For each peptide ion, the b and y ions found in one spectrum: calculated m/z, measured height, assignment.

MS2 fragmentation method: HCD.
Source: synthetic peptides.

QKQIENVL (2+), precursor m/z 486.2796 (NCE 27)
1) 132.102 / 100 <y1>
2) 231.170 / 30 <y2>
3) 371.198 / 10 <b6++>
4) 420.732 / 25 <b7++>
5) 498.303 / 9 <b4>
6) 627.346 / 8 <b5>
7) 741.389 / 49 <b6>
8) 840.457 / 20 <b7>

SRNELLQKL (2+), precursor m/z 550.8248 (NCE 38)
1) 132.102 / 6 <y1>
2) 244.117 / 3 <b4++>
3) 244.140 / 7 <b2>
4) 260.197 / 35 <y2>
5) 300.659 / 3 <b5++>
6) 358.183 / 5 <b3>
7) 388.255 / 2 <y3>
8) 487.226 / 75 <b4>
9) 501.340 / 1 <y4>
10) 600.310 / 96 <b5>
11) 713.394 / 100 <b6>
12) 841.453 / 81 <b7>
13) 969.548 / 5 <b8>

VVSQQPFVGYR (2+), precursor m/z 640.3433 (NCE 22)
1) 175.119 / 4 <y1>
2) 199.144 / 37 <b2>
3) 286.176 / 6 <b3>
4) 338.182 / 2 <y2>
5) 369.700 / 1 <y6++>
6) 395.204 / 24 <y3>
7) 414.235 / 9 <b4>
8) 433.730 / 5 <y7++>
9) 494.272 / 5 <y4>
10) 497.759 / 8 <y8++>
11) 541.275 / 51 <y9++>
12) 542.293 / 36 <b5>
13) 590.809 / 8 <y10++>
14) 641.341 / 3 <y5>
15) 738.393 / 100 <y6>
16) 786.414 / 2 <b7>
17) 866.452 / 28 <y7>
18) 885.483 / 6 <b8>
19) 994.510 / 6 <y8>
20) 1081.542 / 42 <y9>
21) 1105.568 / 1 <b10>

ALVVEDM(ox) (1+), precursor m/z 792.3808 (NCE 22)
1) 166.053 / 10 <y1>
2) 185.128 / 5 <b2>
3) 281.080 / 28 <y2>
4) 284.197 / 43 <b3>
5) 383.265 / 36 <b4>
6) 410.123 / 100 <y3>
7) 509.191 / 100 <y4>
8) 512.308 / 51 <b5>
9) 608.260 / 19 <y5>
10) 627.335 / 23 <b6>

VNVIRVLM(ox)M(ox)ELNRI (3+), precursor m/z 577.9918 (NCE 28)
1) 132.102 / 2 <y1>
2) 214.119 / 52 <b2>
3) 288.203 / 1 <y2>
4) 291.690 / 2 <b5++>
5) 313.187 / 11 <b3>
6) 396.208 / 3 <y6++>
7) 402.246 / 8 <y3>
8) 469.725 / 7 <y7++>
9) 471.284 / 3 <b8++>
10) 515.330 / 14 <y4>
11) 526.267 / 3 <y8++>
12) 544.801 / 2 <b9++>
13) 582.372 / 3 <b5>
14) 609.323 / 2 <b10++>
15) 644.373 / 8 <y5>
16) 653.852 / 32 <y10++>
17) 681.441 / 3 <b6>
18) 710.394 / 76 <y11++>
19) 759.928 / 100 <y12++>
20) 791.408 / 10 <y6>
21) 794.525 / 3 <b7>
22) 816.950 / 67 <y13++>
23) 938.443 / 3 <y7>
24) 941.560 / 3 <b8>

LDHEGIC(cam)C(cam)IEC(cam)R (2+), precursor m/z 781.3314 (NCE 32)
1) 175.119 / 12 <y1>
2) 335.150 / 31 <y2>
3) 366.177 / 50 <b3>
4) 464.192 / 12 <y3>
5) 495.220 / 21 <b4>
6) 534.225 / 7 <y8++>
7) 552.241 / 19 <b5>
8) 577.276 / 6 <y4>
9) 665.325 / 11 <b6>
10) 667.276 / 55 <y10++>
11) 724.789 / 8 <y11++>
12) 737.307 / 17 <y5>
13) 825.356 / 3 <b7>
14) 897.338 / 54 <y6>
15) 1010.422 / 15 <y7>
16) 1067.443 / 100 <y8>
17) 1098.471 / 4 <b9>
18) 1196.486 / 59 <y9>
19) 1227.513 / 3 <b10>

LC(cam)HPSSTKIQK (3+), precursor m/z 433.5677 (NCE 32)
1) 147.113 / 20 <y1>
2) 258.679 / 4 <y4++>
3) 274.122 / 18 <b2>
4) 275.171 / 16 <y2>
5) 298.136 / 4 <b5++>
6) 309.203 / 2 <y5++>
7) 388.255 / 22 <y3>
8) 411.181 / 33 <b3>
9) 444.761 / 62 <y8++>
10) 456.224 / 4 <b8++>
11) 513.291 / 34 <y9++>
12) 516.350 / 12 <y4>
13) 576.795 / 3 <b10++>
14) 593.306 / 40 <y10++>
15) 595.266 / 2 <b5>
16) 617.398 / 9 <y5>
17) 682.298 / 3 <b6>
18) 704.430 / 22 <y6>
19) 783.345 / 4 <b7>
20) 791.462 / 35 <y7>
21) 888.515 / 100 <y8>
22) 911.440 / 5 <b8>

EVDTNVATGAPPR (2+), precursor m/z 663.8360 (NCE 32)
1) 175.119 / 7 <y1>
2) 229.118 / 7 <b2>
3) 272.172 / 3 <y2>
4) 344.145 / 3 <b3>
5) 369.224 / 53 <y3>
6) 440.262 / 6 <y4>
7) 445.193 / 3 <b4>
8) 497.283 / 27 <y5>
9) 559.236 / 5 <b5>
10) 598.331 / 44 <y6>
11) 658.304 / 5 <b6>
12) 669.368 / 100 <y7>
13) 768.436 / 28 <y8>
14) 882.479 / 24 <y9>
15) 983.527 / 15 <y10>
16) 1098.554 / 35 <y11>

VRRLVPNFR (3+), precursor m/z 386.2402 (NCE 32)
1) 175.119 / 23 <y1>
2) 206.643 / 23 <b3++>
3) 256.177 / 3 <b2>
4) 263.185 / 6 <b4++>
5) 267.145 / 18 <y4++>
6) 312.719 / 16 <b5++>
7) 322.187 / 10 <y2>
8) 361.245 / 1 <b6++>
9) 418.267 / 38 <b7++>
10) 436.230 / 16 <y3>
11) 451.272 / 3 <y7++>
12) 491.801 / 9 <b8++>
13) 533.283 / 100 <y4>
14) 632.352 / 9 <y5>
15) 745.436 / 9 <y6>
16) 835.526 / 2 <b7>

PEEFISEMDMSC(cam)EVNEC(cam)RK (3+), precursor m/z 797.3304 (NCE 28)
1) 147.113 / 10 <y1>
2) 227.103 / 49 <b2>
3) 356.145 / 38 <b3>
4) 403.203 / 2 <y6++>
5) 463.245 / 4 <y3>
6) 503.214 / 33 <b4>
7) 591.255 / 9 <y9++>
8) 592.287 / 4 <y4>
9) 616.298 / 16 <b5>
10) 656.776 / 15 <y10++>
11) 703.330 / 3 <b6>
12) 706.330 / 18 <y5>
13) 714.289 / 3 <y11++>
14) 779.810 / 13 <y12++>
15) 805.398 / 4 <y6>
16) 844.331 / 17 <y13++>
17) 887.847 / 100 <y14++>
18) 944.389 / 43 <y15++>
19) 1017.923 / 45 <y16++>
20) 1078.440 / 8 <b9>
21) 1082.444 / 64 <y17++>
22) 1094.472 / 5 <y8>
23) 1146.966 / 33 <y18++>
24) 1181.504 / 10 <y9>
25) 1312.544 / 4 <y10>
26) 1427.571 / 4 <y11>

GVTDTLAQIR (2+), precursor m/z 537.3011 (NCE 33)
1) 157.097 / 61 <b2>
2) 175.119 / 30 <y1>
3) 258.145 / 20 <b3>
4) 288.203 / 19 <y2>
5) 351.219 / 2 <y6++>
6) 373.172 / 5 <b4>
7) 416.262 / 26 <y3>
8) 474.219 / 7 <b5>
9) 487.299 / 100 <y4>
10) 587.304 / 1 <b6>
11) 600.383 / 48 <y5>
12) 701.430 / 46 <y6>
13) 816.457 / 24 <y7>
14) 917.505 / 21 <y8>

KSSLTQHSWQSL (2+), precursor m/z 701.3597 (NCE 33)
1) 110.071 / 53 <imm H>
2) 132.102 / 71 <y1>
3) 216.134 / 41 <b2>
4) 219.134 / 82 <y2>
5) 303.166 / 15 <b3>
6) 347.193 / 41 <y3>
7) 391.711 / 41 <b7++>
8) 416.250 / 21 <b4>
9) 435.227 / 82 <b8++>
10) 517.298 / 12 <b5>
11) 528.267 / 74 <b9++>
12) 533.272 / 9 <y4>
13) 550.280 / 3 <y9++>
14) 592.296 / 100 <b10++>
15) 620.304 / 3 <y5>
16) 635.812 / 41 <b11++>
17) 637.312 / 6 <y11++>
18) 645.357 / 32 <b6>
19) 757.363 / 44 <y6>
20) 782.416 / 62 <b7>
21) 869.448 / 62 <b8>
22) 885.421 / 3 <y7>
23) 986.469 / 18 <y8>
24) 1055.527 / 56 <b9>
25) 1183.585 / 12 <b10>
26) 1186.585 / 15 <y10>
27) 1273.617 / 15 <y11>

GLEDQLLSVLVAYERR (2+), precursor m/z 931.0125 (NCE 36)
1) 171.113 / 26 <b2>
2) 175.119 / 56 <y1>
3) 300.155 / 15 <b3>
4) 331.220 / 36 <y2>
5) 415.182 / 23 <b4>
6) 460.263 / 3 <y3>
7) 543.241 / 15 <b5>
8) 546.812 / 10 <y9++>
9) 603.354 / 13 <y10++>
10) 623.326 / 8 <y4>
11) 656.325 / 18 <b6>
12) 659.896 / 13 <y11++>
13) 694.363 / 10 <y5>
14) 723.925 / 100 <y12++>
15) 769.409 / 5 <b7>
16) 781.438 / 26 <y13++>
17) 793.432 / 13 <y6>
18) 845.960 / 10 <y14++>
19) 902.502 / 5 <y15++>
20) 906.516 / 18 <y7>
21) 1005.584 / 10 <y8>
22) 1092.616 / 31 <y9>
23) 1205.700 / 21 <y10>
24) 1318.784 / 8 <y11>